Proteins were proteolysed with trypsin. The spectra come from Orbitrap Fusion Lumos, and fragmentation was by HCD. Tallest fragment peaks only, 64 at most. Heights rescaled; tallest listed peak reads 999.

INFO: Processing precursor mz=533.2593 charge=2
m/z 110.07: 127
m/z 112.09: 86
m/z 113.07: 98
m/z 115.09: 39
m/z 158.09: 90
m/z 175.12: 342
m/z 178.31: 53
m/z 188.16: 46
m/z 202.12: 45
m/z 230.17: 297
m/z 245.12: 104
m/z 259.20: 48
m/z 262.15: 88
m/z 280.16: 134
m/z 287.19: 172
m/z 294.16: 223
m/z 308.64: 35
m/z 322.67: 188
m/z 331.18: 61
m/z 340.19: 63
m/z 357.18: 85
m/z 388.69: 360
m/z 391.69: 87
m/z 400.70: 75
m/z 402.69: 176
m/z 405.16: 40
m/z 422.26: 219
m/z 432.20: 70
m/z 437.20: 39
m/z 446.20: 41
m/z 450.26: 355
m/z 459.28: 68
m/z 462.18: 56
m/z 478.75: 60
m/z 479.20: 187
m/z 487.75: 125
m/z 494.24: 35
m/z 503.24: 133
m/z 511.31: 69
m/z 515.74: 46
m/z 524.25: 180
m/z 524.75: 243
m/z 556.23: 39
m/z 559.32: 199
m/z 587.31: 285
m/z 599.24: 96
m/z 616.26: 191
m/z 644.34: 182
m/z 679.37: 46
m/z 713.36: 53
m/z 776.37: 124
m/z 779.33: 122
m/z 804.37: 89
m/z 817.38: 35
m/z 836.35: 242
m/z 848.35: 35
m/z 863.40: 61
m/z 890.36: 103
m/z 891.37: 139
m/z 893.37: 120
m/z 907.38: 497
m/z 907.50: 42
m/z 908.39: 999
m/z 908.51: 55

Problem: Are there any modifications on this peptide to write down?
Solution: Yes, namely a TMT 6/10/11-plex tag on the N-terminus and carbamidomethylation on C5.

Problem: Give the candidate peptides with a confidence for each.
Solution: [TMT6plex]-GYHGC[Carbamidomethyl]SR (confidence 99%)

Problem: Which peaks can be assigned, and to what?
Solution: 110.07 -> Imm-H, 112.09 -> Imm-R-NH3, 158.09 -> y1-NH3, 175.12 -> y1, 230.17 -> whole tag, 245.12 -> y2-NH3, 259.20 -> a1, 262.15 -> y2, 287.19 -> b1, 308.64 -> y5++, 322.67 -> b4++, 402.69 -> b5++, 405.16 -> y3-NH3, 422.26 -> a2, 437.20 -> b6-H2O++, 446.20 -> b6++, 450.26 -> b2, 462.18 -> y4-NH3, 479.20 -> y4, 524.25 -> parent-H2O++, 524.75 -> parent-NH3++, 559.32 -> a3, 587.31 -> b3, 599.24 -> y5-NH3, 616.26 -> y5, 644.34 -> b4, 776.37 -> a5, 779.33 -> y6, 804.37 -> b5

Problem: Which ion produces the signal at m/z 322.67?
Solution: mz=322.67; ion=b4++; description=the first 4 residues (GYHG), charge 2+

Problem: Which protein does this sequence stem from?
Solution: Glycine-rich protein 3 short isoform (GRP3S, Q9ZSJ6), residues 95 to 101; the same sequence is also encoded elsewhere (other genes: 4).